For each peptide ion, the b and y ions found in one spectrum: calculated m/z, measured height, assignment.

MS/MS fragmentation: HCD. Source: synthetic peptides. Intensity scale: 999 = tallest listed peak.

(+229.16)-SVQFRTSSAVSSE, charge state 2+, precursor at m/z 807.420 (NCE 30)
148.060 | 200 y1
235.092 | 300 y2
322.124 | 200 y3
421.193 | 60 y4
474.777 | 110 b6(2+)
518.293 | 100 b7(2+)
544.329 | 190 b3
561.809 | 110 b8(2+)
597.327 | 440 b9(2+)
646.862 | 999 b10(2+)
690.378 | 589 b11(2+)
691.398 | 330 b4
733.894 | 639 b12(2+)
923.443 | 40 y9
1070.511 | 110 y10
1193.648 | 70 b9
1292.716 | 80 b10

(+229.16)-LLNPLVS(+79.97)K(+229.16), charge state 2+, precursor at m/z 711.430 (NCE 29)
343.254 | 549 b1
376.276 | 599 y1
456.338 | 549 b2
543.274 | 120 y2
570.381 | 999 b3
780.518 | 160 b5
852.479 | 150 y5
879.586 | 200 b6
966.522 | 50 y6
1079.606 | 80 y7

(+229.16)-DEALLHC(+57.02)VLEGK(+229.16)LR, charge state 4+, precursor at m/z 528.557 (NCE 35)
175.119 | 95 y1
345.197 | 48 b1
351.745 | 111 y4(2+)
416.266 | 16 y5(2+)
447.594 | 412 y9(3+)
454.756 | 111 b6(2+)
472.808 | 143 y6(2+)
474.240 | 79 b2
485.289 | 63 y10(3+)
522.342 | 317 y7(2+)
534.771 | 95 b7(2+)
545.277 | 301 b3
546.662 | 16 y12(3+)
584.305 | 48 b8(2+)
602.358 | 999 y8(2+)
608.674 | 32 b12(3+)
640.847 | 16 b9(2+)
646.369 | 32 b13(3+)
658.361 | 523 b4
670.887 | 476 y9(2+)
702.482 | 16 y4
727.429 | 95 y10(2+)
771.445 | 380 b5
944.609 | 16 y6

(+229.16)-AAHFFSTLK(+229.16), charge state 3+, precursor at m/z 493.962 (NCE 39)
255.155 | 519 b3(2+)
301.207 | 240 b1
328.690 | 120 b4(2+)
372.244 | 939 b2
376.276 | 490 y1
402.224 | 20 b5(2+)
489.360 | 280 y2
509.303 | 999 b3
590.407 | 170 y3
656.372 | 70 b4
677.440 | 320 y4
824.508 | 110 y5
971.576 | 10 y6

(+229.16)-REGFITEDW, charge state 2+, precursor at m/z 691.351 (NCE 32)
205.097 | 170 y1
320.124 | 110 y2
360.206 | 40 b4(2+)
386.271 | 40 b1
416.748 | 40 b5(2+)
467.271 | 60 b6(2+)
531.793 | 160 b7(2+)
589.306 | 999 b8(2+)
719.404 | 60 b4
832.488 | 50 b5
933.536 | 50 b6
1062.578 | 90 b7
1177.605 | 120 b8

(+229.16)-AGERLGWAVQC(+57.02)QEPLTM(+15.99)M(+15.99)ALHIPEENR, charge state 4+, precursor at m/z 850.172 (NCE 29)
175.119 | 60 y1
289.162 | 150 y2
301.207 | 30 b1
322.190 | 20 b4(2+)
407.243 | 10 b6(2+)
418.204 | 50 y3
447.725 | 60 y7(2+)
487.271 | 10 b3
500.282 | 20 b7(2+)
504.267 | 20 y8(2+)
535.801 | 60 b8(2+)
547.247 | 20 y4
585.335 | 120 b9(2+)
613.303 | 30 y10(2+)
644.300 | 999 y5
649.364 | 180 b10(2+)
729.380 | 100 b11(2+)
757.384 | 290 y6
793.409 | 180 b12(2+)
842.413 | 40 y14(2+)
857.930 | 759 b13(2+)
881.101 | 50 b21(3+)
894.443 | 380 y7
906.457 | 70 b14(2+)
962.999 | 200 b15(2+)
1007.527 | 120 y8
1013.523 | 110 b16(2+)
1070.594 | 20 b8
1078.564 | 100 y9
1087.040 | 30 b17(2+)
1160.558 | 30 b18(2+)
1169.663 | 20 b9
1252.619 | 30 b20(2+)
1714.853 | 30 b13

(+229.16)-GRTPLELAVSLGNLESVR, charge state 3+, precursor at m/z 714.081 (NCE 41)
175.119 | 430 y1
222.150 | 70 b2(2+)
272.674 | 30 b3(2+)
274.187 | 50 y2
287.192 | 20 b1
361.219 | 280 y3
377.742 | 80 b5(2+)
442.264 | 999 b6(2+)
490.262 | 100 y4
498.806 | 559 b7(2+)
534.324 | 799 b8(2+)
544.340 | 20 b3
583.858 | 320 b9(2+)
603.346 | 100 y5
627.374 | 320 b10(2+)
683.916 | 50 b11(2+)
712.427 | 200 b12(2+)
717.389 | 110 y6
754.477 | 40 b5
769.449 | 160 b13(2+)
774.410 | 500 y7
825.991 | 20 b14(2+)
883.520 | 180 b6
887.495 | 190 y8
890.512 | 30 b15(2+)
974.527 | 519 y9
996.604 | 60 b7
1067.641 | 120 b8
1073.595 | 180 y10
1144.632 | 150 y11
1166.709 | 20 b9
1253.741 | 20 b10
1257.716 | 60 y12
1386.759 | 30 y13
1596.896 | 20 y15

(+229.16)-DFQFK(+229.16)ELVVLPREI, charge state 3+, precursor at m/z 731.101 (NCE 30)
345.197 | 340 b1
492.266 | 50 b2
514.298 | 250 y4
562.829 | 380 b5(2+)
620.324 | 80 b3
627.350 | 749 b6(2+)
683.892 | 839 b7(2+)
712.956 | 180 y10(2+)
726.451 | 450 y6
733.426 | 939 b8(2+)
782.961 | 999 b9(2+)
786.490 | 110 y11(2+)
825.519 | 300 y7
839.503 | 679 b10(2+)
850.519 | 90 y12(2+)
924.053 | 410 y13(2+)
938.603 | 210 y8
1067.646 | 110 y9

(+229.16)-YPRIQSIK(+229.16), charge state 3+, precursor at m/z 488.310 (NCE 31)
245.184 | 37 y2(2+)
323.697 | 366 b3(2+)
352.729 | 37 y4(2+)
376.276 | 999 y1
380.239 | 61 b4(2+)
393.234 | 548 b1
444.269 | 122 b5(2+)
489.360 | 402 y2
535.848 | 670 y7(2+)
544.327 | 146 b7(2+)
576.392 | 938 y3
646.387 | 146 b3
704.450 | 305 y4
759.471 | 37 b4
817.534 | 207 y5
1087.646 | 37 b7

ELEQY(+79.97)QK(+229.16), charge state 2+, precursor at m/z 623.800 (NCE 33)
243.134 | 160 b2
372.177 | 50 b3
376.276 | 999 y1
438.215 | 250 y4(2+)
504.334 | 759 y2
747.364 | 749 y3
875.423 | 100 y4
1004.465 | 60 y5

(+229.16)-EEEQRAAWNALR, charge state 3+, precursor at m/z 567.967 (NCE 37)
175.119 | 809 y1
288.203 | 60 y2
330.185 | 10 y5(2+)
359.213 | 130 b1
359.240 | 40 y3
451.232 | 250 b5(2+)
473.283 | 250 y4
479.272 | 50 y8(2+)
486.751 | 50 b6(2+)
488.255 | 340 b2
522.270 | 180 b7(2+)
543.302 | 999 y9(2+)
607.823 | 160 y10(2+)
615.309 | 160 b8(2+)
617.298 | 440 b3
659.362 | 210 y5
672.331 | 769 b9(2+)
707.849 | 410 b10(2+)
730.399 | 200 y6
745.357 | 60 b4
764.391 | 200 b11(2+)
801.437 | 250 y7